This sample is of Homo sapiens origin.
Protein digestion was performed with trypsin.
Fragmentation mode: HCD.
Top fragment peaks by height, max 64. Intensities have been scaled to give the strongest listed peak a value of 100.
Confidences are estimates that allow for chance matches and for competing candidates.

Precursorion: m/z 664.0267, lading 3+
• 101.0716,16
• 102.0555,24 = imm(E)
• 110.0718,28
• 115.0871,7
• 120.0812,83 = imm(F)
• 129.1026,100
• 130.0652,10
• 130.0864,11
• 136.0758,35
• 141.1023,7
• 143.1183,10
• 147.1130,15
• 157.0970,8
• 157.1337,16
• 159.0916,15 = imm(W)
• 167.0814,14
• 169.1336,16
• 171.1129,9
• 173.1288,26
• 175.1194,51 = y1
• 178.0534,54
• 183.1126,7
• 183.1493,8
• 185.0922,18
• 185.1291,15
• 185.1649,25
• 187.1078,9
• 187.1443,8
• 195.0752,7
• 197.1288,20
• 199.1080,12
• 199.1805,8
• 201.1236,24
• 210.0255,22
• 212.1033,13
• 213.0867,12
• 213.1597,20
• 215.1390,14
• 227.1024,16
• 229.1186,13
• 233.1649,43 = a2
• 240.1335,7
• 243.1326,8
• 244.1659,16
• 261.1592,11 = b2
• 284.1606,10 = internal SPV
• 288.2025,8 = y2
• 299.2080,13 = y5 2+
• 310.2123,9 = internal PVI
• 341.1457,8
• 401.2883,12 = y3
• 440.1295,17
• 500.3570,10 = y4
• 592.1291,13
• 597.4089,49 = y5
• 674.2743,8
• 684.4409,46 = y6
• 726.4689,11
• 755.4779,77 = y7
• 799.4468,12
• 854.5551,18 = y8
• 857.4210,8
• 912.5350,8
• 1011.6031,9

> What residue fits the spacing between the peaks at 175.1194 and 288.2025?
Difference 113.0831, in line with leucine or isoleucine (L/I) (residue mass 113.0841).

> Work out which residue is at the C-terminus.
Arginine (R)

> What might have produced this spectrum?
FIKWDDETTVASPVILR (almost certain, 99%)

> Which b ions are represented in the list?
b2.

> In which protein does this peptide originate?
1-phosphatidylinositol 4,5-bisphosphate phosphodiesterase beta-2 (PLCB2, Q00722), residues 23 to 39.